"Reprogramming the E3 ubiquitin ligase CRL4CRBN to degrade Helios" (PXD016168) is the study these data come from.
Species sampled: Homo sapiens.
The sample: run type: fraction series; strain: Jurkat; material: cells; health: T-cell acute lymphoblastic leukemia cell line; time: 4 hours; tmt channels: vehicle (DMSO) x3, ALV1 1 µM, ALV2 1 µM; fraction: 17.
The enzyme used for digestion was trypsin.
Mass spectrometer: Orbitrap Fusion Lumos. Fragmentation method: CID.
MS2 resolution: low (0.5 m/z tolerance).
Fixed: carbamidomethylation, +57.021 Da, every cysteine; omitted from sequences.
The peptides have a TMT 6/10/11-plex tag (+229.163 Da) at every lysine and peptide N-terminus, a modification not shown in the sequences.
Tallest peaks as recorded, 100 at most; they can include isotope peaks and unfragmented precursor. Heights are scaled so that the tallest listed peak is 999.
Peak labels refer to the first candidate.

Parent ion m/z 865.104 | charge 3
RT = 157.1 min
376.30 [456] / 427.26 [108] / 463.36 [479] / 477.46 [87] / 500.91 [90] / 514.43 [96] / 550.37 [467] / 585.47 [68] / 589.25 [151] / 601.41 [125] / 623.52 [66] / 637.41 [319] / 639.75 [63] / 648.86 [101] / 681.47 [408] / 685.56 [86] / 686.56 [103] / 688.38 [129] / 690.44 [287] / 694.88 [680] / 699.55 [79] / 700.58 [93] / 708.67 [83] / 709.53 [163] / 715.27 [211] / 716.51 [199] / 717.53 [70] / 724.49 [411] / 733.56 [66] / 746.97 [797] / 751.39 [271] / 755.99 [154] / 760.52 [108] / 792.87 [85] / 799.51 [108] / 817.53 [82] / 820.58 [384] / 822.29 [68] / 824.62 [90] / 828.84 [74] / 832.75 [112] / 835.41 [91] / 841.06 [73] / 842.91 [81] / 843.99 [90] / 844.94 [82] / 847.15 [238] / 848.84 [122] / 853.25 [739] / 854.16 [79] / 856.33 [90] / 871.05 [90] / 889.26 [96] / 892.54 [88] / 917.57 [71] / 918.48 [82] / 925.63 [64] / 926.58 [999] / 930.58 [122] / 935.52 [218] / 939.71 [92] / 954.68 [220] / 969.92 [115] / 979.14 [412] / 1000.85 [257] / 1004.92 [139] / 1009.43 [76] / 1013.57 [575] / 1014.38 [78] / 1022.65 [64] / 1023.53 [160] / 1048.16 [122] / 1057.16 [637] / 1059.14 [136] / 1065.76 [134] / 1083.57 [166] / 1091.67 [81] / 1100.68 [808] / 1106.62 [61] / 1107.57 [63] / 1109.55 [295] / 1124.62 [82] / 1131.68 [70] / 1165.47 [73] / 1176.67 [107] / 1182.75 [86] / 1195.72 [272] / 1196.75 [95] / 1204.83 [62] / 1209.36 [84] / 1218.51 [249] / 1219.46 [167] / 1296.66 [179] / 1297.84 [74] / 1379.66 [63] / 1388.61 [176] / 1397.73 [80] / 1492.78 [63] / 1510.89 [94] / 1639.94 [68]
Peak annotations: 376.30 y1 +K | 463.36 y2 +S | 550.37 y3 +S | 637.41 y4 +S | 724.49 y5 +S | 427.26 y6++ +E | 954.68 y7 +T | 1083.57 y8 +E | 892.54 b6 | 1023.53 b7 +M | 1124.62 b8 +T | 1195.72 b9 +A | 1296.66 b10 +T | 648.86 b10++ | 1397.73 b11 +T | 699.55 b11++ | 1510.89 b12 +L | 755.99 b12++ | 1639.94 b13 +E | 820.58 b13++ | 871.05 b14++ +T | 935.52 b15++ +E | 979.14 b16++ +S | 1022.65 b17++ +S | 1109.55 b19++ +SS | 1106.62 b8-H2O | 1107.57 b8-NH3 | 1379.66 b11-H2O | 690.44 b11-H2O++ | 1492.78 b12-H2O | 746.97 b12-H2O++ | 926.58 b15-H2O++ | 1013.57 b17-H2O++ | 1057.16 b18-H2O++ | 1100.68 b19-H2O++
First choice: GLEYAEMTATTLETESSSSK
Confidence: confident, 99%
Modifications: only the fixed ones
Molecular formula: C104[13C]8H183N23[15N]2O42S
Explained intensity: 53%
Bonds covered: 14 of 19
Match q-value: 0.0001
Source protein: Neurobeachin (NBEA, Q8NFP9)
Protein positions: 1231-1250
Protein's organism: Homo sapiens
Measured neutral mass: 2592.290 Da
Order not fixed by the main ion series: G1-E6